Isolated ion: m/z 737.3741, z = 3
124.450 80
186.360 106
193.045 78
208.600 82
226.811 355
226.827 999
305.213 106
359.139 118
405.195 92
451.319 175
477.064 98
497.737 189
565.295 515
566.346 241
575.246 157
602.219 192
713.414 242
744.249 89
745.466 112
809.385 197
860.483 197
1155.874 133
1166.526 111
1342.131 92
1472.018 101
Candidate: [TMTpro]-MEPM[Oxidation]NAGDLAFFDK[TMTpro]
Match confidence: 50%
Lower-ranked matches: [TMTpro]-MEPM[Oxidation]NAGDIAFFDK[TMTpro] - 50%
These differ only by I and L, which have the same mass.
Observed mass: 2209.100 Da
Peak labels, taking the likeliest candidate: y_1 = 451.319 | y_2 = 566.346 | y_3 = 713.414 | y_4 = 860.483 | b_2 = 565.295 | b_4 = 809.385 | int PM[Oxidation]N = 359.139 | int PM[Oxidation]NAGD = 602.219 | whole tag = 305.213

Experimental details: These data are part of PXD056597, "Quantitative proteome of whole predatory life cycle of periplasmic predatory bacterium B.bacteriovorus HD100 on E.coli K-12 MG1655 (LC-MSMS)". The sample was obtained from Bdellovibrio bacteriovorus HD100. The sample: strain: HD100 and K-12 MG1655; material: cell pellet; genotype: wild type; medium: Ca/HEPES buffer. Protease for the digest: trypsin. Spectra from Orbitrap Fusion Lumos.